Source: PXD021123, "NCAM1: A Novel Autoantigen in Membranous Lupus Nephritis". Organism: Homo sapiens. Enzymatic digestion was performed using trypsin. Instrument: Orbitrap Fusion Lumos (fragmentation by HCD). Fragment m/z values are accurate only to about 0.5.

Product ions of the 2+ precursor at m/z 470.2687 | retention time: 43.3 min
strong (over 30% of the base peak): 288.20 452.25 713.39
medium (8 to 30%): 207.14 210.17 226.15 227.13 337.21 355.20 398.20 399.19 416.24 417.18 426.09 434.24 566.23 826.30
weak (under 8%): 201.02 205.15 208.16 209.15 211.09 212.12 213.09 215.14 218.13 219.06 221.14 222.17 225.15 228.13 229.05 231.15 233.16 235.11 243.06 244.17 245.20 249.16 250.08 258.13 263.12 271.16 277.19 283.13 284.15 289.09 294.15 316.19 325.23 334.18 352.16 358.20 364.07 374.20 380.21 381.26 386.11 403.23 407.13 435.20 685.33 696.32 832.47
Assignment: LIFYDLR, fairly high, 85% / anything else, very low, 15%
Chemical formula: C46H70N10O11 | Calculated mass: 938.5226 Da | Error: +0.3 ppm | Measured neutral mass: 938.523 Da
Ions assigned: 713.39 y5 | 288.20 y2 | 566.23 y4 | 227.13 b2 | 210.17 b2-17 | 826.30 y6 | 403.23 y3 | 209.15 b2-18 | 271.16 y2-17 | 696.32 y5-17 | 374.20 b3